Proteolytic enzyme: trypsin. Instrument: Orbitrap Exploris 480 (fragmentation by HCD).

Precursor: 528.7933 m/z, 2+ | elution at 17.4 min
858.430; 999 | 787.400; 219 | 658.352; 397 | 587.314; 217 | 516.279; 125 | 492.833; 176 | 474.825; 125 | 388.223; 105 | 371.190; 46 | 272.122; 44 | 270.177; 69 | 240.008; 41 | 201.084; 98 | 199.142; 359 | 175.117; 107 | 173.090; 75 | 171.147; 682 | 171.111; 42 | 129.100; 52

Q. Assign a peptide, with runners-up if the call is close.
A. VVAEAAQAAAR (confidence 0.99)

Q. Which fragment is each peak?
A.
mz,ion
171.111,int VA
171.147,a2
173.090,int AE-CO
175.117,y1
199.142,b2
201.084,int AE
270.177,b3
272.122,int AEA
388.223,y4
516.279,y5
587.314,y6
658.352,y7
787.400,y8
858.430,y9

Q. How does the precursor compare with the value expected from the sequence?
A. The m/z should be 528.7935 in theory, so the error is -0.3 ppm.